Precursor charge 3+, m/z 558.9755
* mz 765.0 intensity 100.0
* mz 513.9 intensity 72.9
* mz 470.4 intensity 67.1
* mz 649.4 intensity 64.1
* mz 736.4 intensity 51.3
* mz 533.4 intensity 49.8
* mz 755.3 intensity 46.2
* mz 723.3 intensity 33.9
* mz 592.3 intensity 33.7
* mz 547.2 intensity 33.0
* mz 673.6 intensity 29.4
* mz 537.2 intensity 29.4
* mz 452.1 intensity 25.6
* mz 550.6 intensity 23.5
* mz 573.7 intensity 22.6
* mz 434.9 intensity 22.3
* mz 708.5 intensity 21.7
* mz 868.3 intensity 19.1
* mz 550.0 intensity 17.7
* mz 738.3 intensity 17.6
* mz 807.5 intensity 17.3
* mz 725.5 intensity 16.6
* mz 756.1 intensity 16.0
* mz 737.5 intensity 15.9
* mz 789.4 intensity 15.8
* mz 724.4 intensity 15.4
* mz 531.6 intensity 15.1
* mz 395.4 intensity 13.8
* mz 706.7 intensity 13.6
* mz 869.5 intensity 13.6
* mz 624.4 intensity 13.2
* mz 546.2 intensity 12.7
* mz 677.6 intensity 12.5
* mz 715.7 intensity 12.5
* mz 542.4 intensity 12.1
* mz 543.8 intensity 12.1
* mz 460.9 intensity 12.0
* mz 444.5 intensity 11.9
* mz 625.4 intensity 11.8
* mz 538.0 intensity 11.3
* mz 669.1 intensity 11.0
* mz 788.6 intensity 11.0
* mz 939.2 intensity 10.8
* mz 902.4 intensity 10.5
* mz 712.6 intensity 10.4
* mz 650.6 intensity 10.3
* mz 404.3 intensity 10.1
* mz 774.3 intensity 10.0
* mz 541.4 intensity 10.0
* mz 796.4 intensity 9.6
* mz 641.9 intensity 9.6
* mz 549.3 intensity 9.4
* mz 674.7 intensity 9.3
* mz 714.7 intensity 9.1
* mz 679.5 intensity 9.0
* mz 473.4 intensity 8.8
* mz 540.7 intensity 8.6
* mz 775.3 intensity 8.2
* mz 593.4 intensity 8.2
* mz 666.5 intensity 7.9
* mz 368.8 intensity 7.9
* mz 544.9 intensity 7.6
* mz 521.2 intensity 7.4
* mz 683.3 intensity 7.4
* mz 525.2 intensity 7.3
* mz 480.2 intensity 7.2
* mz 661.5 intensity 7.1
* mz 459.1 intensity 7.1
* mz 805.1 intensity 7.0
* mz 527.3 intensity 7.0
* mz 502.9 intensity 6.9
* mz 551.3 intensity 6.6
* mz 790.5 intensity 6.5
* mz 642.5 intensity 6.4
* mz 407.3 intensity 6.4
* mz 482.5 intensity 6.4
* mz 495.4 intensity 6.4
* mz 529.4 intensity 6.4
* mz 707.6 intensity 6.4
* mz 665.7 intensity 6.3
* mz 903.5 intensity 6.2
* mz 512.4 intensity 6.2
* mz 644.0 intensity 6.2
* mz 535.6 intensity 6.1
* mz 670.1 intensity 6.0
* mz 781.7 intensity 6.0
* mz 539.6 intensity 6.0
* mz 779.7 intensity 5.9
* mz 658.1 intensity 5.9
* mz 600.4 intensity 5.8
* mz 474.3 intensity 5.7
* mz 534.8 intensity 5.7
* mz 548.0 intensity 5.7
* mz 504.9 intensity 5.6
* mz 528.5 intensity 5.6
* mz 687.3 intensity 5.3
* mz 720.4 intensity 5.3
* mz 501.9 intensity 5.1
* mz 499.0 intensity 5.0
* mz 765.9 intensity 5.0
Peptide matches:
1. IDNDALIIASGGQFIK: 0.99
Modifications: none
Formula: C75H123N19O24
Calculated monoisotopic mass: 1673.8988 Da
Precursor mass error: +3.5 ppm
Cleavages seen: 8 of 15
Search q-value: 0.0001
Observed mass: 1673.905 Da
Order not shown by the fragments: I1-I7, G12-Q13
Fragment assignments: 404.3 -> y8++, 407.3 -> y3, 434.9 -> b8++, 460.9 -> y9++, 470.4 -> b9++, 513.9 -> b10++, 533.4 -> b11-H2O++, 542.4 -> b11++, 592.3 -> y5, 593.4 -> y5 13C, 649.4 -> y6, 650.6 -> y6 13C, 708.5 -> b14++, 736.4 -> y7, 737.5 -> y7 13C, 755.3 -> b7, 756.1 -> b7 13C, 765.0 -> b15++, 807.5 -> y8

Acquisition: Species in the dataset: Bathymodiolus thermophilus and Bathymodiolus azoricus. Experimental condition: material: gill tissue. Proteolysis: trypsin. The fragment scans are low resolution (about ±0.5 m/z).